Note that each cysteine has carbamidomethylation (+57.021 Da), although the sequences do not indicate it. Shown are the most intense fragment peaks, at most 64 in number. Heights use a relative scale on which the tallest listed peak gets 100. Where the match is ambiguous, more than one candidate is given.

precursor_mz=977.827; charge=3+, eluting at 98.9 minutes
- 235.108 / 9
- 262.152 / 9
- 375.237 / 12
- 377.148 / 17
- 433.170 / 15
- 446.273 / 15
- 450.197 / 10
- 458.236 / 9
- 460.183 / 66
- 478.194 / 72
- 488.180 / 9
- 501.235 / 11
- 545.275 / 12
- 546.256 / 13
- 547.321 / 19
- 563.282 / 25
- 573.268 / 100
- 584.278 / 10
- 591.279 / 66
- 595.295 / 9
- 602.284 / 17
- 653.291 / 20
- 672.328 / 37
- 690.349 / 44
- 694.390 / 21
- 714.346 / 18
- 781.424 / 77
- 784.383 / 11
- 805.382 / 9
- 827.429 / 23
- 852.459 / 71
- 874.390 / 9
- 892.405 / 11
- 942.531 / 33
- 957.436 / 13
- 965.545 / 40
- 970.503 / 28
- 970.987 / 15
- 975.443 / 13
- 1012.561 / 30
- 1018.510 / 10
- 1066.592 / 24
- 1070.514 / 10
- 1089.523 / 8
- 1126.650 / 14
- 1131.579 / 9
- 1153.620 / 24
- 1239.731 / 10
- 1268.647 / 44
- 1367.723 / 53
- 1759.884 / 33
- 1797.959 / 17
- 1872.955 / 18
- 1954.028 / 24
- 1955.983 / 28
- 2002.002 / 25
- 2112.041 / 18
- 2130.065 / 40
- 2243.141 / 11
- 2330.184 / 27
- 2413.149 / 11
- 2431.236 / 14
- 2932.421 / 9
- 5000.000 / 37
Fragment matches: 2130.065 is y18 | 1759.884 is y15 | 2330.184 is y20 | 2002.002 is y17 | 1872.955 is y16 | 2112.041 is y18-H2O | 602.284 is b5 | 2431.236 is y21 | 784.383 is b7-H2O | 501.235 is b4 | 2243.141 is y19 | 1018.510 is y8 | 584.278 is b5-H2O | 458.236 is y4 | 595.295 is y5
Best match: (pyro)-QLFETSLQELGQQSVEIFYLHAPDR, very likely
Formula: C133H199N33O42; Monoisotopic mass: 2930.4450 Da; Backbone bonds with an ion: 10 of 24; Precursor neutral mass: 2930.459 Da; Residues the ladder does not order: Q1-E4, G11-I17, F18-L20, A22-R25
Probably mixed in: DWADILLIAPLDANTLAK, charge 2, m/z 977.04; its peaks: 488.180 is b4 | 714.346 is b6 | 827.429 is b7 | 942.531 is y9 | 1126.650 is y11 | 1239.731 is y12

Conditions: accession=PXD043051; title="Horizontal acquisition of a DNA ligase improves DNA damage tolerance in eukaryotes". This one is from Adineta vaga. The sample: material: whole animal soluble protein extract. Protein cleavage by trypsin. The experiment used timsTOF Pro as its mass spectrometer.